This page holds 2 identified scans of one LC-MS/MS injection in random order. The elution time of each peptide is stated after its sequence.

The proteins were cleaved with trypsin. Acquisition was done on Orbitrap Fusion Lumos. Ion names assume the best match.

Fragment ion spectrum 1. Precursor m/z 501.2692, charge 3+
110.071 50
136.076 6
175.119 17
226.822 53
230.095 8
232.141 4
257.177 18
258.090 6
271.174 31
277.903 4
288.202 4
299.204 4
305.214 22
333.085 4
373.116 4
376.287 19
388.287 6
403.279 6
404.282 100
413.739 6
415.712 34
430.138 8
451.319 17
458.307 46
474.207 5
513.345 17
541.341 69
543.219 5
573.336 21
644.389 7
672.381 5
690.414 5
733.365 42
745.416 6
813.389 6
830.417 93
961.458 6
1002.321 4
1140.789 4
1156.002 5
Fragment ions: y1 175.119, y2 288.202, y4 458.307, y5 573.336, y6 733.365, y7 830.417, y7(2+) 415.712, y8 961.458, b1 404.282, b2 541.341, b2(2+) 271.174, b3 672.381, y7-17 813.389, a1 376.287, a2 513.345, a3 644.389, PC(+57.02)-28 internal 230.095, PC(+57.02) internal 258.090, C(+57.02)N(+0.98)G internal 333.085, PC(+57.02)N(+0.98) internal 373.116, PC(+57.02)N(+0.98)G internal 430.138, PC(+57.02)N(+0.98)GI internal 543.219, imm. H 110.071, cleaved tag 305.214
Peptide call: (+304.21)-VHMPC(+57.02)N(+0.98)GILR (confident, 99%)
Recorded at 58.3 min

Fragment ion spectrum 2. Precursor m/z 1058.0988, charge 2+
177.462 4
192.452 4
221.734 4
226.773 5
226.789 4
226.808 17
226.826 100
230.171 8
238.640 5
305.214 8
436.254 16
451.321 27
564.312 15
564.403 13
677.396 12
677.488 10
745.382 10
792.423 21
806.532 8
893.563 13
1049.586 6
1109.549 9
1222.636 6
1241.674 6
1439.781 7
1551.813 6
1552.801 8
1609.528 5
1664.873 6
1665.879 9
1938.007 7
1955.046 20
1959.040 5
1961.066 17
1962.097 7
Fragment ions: y1 451.321, y2 564.403, y3 677.488, y4 806.532, y5 893.563, b1 436.254, b2 564.312, b3 677.396, b4 792.423, b7 1109.549, b8 1222.636, b12 1664.873, parent-17(2+) 1049.586, cleaved tag 305.214, b12 M+1 1665.879
Peptide call: (+304.21)-MQLN(+0.98)STEISELIK(+304.21) (confident, 99%)
Recorded at 85.2 min